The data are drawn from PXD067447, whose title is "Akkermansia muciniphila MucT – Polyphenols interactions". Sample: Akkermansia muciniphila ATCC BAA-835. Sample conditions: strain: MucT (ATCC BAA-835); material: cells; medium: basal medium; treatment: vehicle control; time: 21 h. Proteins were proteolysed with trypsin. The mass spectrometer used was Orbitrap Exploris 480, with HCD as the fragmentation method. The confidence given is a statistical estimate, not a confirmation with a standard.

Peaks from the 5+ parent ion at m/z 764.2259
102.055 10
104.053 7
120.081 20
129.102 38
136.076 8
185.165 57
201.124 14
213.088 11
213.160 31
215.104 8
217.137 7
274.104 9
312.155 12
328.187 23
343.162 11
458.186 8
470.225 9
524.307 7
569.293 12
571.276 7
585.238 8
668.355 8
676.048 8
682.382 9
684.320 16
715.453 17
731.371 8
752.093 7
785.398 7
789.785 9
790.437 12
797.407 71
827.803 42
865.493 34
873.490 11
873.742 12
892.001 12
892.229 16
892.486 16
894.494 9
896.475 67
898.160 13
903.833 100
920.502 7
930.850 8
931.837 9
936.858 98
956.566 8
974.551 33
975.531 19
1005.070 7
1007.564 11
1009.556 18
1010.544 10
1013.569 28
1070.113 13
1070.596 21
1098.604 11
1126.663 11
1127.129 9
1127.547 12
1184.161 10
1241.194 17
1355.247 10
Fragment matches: immonium E at 102.055 | y1-H2O at 129.102 | a2 at 185.165 | internal DP at 213.088 | b2 at 213.160 | internal VD at 215.104 | internal SGE at 274.104 | internal VDP at 312.155 | b3 at 328.187 | internal DIN at 343.162 | internal DIND at 458.186 | internal PVSGE at 470.225 | b5 at 524.307 | internal PVSGEV at 569.293 | b7 at 668.355 | y17^3+ at 676.048 | y6 at 715.453 | y20^3+ at 789.785 | b8 at 797.407 | y21^3+ at 827.803 | y22^3+ at 865.493 | b9 at 896.475 | y23^3+ at 903.833 | y24^3+ at 936.858 | y25^3+ at 974.551 | y17-NH3^2+ at 1005.070 | y26^3+ at 1007.564 | b10 at 1009.556 | y17^2+ at 1013.569 | y18^2+ at 1070.113 | y29^3+ at 1098.604 | y19^2+ at 1126.663 | y20^2+ at 1184.161 | y21^2+ at 1241.194 | y23^2+ at 1355.247
Peptide: IVDPVSGEVIVDINDLINEKQAEQLEKIGIERLK
Conf.: 90%
Mods: none
Elemental formula: C168H286N44O56
Monoisotopic mass: 3816.0884 Da
Share of listed intensity explained: 73%
Backbone bonds with an ion: 15 of 33
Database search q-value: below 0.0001
Protein's organism: Akkermansia muciniphila
Residues the ladder does not order: I1-V2, P4-V5, S6-G7, N18-I28, G29-K34